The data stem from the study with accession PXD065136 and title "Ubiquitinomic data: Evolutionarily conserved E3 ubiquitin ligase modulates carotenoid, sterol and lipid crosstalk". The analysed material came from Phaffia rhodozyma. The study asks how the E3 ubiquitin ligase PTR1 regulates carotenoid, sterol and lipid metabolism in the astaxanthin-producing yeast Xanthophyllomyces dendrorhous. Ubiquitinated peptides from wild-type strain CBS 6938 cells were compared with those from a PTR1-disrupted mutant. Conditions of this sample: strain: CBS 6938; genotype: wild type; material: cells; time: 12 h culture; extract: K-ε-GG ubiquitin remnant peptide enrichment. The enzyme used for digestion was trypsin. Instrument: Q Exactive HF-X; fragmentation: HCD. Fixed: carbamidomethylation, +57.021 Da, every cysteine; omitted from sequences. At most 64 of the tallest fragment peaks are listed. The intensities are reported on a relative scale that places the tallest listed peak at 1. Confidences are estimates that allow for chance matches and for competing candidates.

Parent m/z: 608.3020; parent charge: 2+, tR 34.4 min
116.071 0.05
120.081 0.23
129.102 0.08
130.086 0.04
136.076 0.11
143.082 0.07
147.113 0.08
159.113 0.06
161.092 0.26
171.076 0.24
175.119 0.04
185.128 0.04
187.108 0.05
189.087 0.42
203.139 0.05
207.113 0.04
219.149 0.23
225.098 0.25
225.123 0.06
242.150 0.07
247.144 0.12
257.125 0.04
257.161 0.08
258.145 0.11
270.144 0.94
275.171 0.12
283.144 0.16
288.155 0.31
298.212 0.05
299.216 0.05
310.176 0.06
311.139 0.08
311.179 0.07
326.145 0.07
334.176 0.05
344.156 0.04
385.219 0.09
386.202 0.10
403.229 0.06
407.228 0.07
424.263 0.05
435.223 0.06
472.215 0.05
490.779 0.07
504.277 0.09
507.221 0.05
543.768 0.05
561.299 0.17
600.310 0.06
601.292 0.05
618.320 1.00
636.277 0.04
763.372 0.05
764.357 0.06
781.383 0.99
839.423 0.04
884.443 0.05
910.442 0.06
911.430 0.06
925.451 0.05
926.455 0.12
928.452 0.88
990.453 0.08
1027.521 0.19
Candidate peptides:
1) TSVFYGGTQQK: 99%
Modified residues: none
Formula: C54H82N14O18
Precursor error: -3.0 ppm
Cleavages seen: 9 of 10
Protein match: ATP-dependent RNA helicase SUB2 (A0A0F7SJF6)
Species: Phaffia rhodozyma
Peaks accounted for: 147.113 y1, 275.171 y2, 403.229 y3, 504.277 y4, 561.299 y5, 618.320 y6, 781.383 y7, 928.452 y8, 1027.521 y9, 189.087 b2, 288.155 b3, 435.223 b4, 129.102 y1-H2O, 130.086 y1-NH3, 257.161 y2-H2O, 258.145 y2-NH3, 385.219 y3-H2O, 386.202 y3-NH3, 600.310 y6-H2O, 601.292 y6-NH3, 763.372 y7-H2O, 764.357 y7-NH3, 910.442 y8-H2O, 911.430 y8-NH3, 171.076 b2-H2O, 270.144 b3-H2O, 161.092 a2, 407.228 a4, 159.113 int. SV-CO, 187.108 int. SV, 219.149 int. VF-CO, 247.144 int. VF, 257.125 int. QQ, 283.144 int. FY-CO, 311.139 int. FY, 334.176 int. SVF, 344.156 int. GGTQ, 120.081 imm(F), 136.076 imm(Y)